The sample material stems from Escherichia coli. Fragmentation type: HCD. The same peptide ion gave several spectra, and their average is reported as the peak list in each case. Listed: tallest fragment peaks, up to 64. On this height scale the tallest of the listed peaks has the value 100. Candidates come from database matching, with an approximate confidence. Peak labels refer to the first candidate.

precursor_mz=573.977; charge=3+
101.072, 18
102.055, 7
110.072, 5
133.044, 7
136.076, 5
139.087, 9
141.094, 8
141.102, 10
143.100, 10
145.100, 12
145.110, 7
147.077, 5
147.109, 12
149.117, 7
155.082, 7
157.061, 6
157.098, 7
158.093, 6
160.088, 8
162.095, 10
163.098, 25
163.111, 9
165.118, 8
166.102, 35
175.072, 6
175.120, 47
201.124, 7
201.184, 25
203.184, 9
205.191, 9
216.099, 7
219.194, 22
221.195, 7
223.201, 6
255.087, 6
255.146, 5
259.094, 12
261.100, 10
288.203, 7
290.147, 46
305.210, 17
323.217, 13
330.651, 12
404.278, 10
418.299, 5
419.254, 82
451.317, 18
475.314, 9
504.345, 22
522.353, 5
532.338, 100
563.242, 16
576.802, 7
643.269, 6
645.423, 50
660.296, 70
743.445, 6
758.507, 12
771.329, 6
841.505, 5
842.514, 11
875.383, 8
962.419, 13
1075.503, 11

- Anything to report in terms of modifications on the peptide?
  Yes (an iTRAQ 8-plex tag on the N-terminus).

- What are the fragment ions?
  101.072 [imm(Q)], 147.077 [internal SS-CO], 155.082 [internal PG], 157.061 [internal SS-H2O], 158.093 [y1-NH3], 175.072 [internal SS], 175.120 [y1], 201.124 [internal LS], 216.099 [internal SQ], 290.147 [y2], 305.210 [cleaved tag], 330.651 [y6(2+)], 419.254 [b1], 504.345 [a2], 532.338 [b2], 563.242 [y5], 643.269 [y6-NH3], 645.423 [b3], 660.296 [y6], 758.507 [b4], 771.329 [y7-NH3], 875.383 [y8], 962.419 [y9], 1075.503 [y10]

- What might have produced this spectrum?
  [+304.2054]-NIILSSQPGTDDR (0.99)